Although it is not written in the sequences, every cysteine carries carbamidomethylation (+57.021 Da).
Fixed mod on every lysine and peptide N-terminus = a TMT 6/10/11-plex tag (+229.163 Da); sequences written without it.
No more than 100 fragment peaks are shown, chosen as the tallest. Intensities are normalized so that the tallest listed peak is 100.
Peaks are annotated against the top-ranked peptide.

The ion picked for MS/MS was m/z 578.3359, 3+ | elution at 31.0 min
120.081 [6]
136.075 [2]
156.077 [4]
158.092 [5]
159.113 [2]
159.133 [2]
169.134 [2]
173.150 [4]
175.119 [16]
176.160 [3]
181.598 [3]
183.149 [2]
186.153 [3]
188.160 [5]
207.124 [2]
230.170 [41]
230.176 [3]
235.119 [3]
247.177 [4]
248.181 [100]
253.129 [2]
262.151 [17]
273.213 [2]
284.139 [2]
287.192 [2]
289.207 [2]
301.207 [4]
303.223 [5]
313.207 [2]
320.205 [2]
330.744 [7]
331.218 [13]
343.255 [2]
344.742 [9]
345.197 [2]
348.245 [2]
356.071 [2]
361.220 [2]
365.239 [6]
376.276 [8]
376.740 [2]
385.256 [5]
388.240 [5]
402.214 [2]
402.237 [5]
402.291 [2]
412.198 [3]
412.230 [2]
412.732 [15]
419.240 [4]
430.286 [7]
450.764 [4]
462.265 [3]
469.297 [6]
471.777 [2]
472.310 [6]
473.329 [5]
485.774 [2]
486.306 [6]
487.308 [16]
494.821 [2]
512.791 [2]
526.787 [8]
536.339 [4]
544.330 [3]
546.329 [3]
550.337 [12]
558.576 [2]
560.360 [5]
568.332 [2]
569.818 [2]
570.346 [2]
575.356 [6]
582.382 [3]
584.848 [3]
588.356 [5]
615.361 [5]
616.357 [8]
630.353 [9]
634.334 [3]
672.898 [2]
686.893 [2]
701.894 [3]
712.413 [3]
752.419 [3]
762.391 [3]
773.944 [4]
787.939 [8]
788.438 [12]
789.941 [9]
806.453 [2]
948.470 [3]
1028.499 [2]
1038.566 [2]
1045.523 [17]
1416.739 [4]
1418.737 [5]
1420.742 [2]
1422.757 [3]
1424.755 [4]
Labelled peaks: y1 175.119, y3 361.220, y5 634.334, y6 762.391, y7 948.470, y8 1045.523, y9++ 701.894, b1 331.218, b2++ 344.742, b4++ 486.306, b5++ 550.337, b6++ 630.353, b7++ 686.893, y1-NH3 158.092, y8-NH3 1028.499, a1 303.223, whole tag 230.170
Rank 1: TKPWQCLSVR
Confidence: 98%
Mods: only the fixed ones
Precursor mass error: -0.1 ppm
Matched intensity: 26%
Backbone bonds with an ion: 8 of 9
Taxon: Rattus norvegicus
Measured neutral mass: 1731.986 Da
Stretches of unproven order: S8-V9

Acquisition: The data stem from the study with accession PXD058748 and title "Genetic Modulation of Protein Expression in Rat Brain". Species of origin: Rattus norvegicus. Conditions of this sample: material: whole brain. The peptides result from digestion with trypsin. Fragmentation by HCD; spectra measured on Orbitrap Fusion.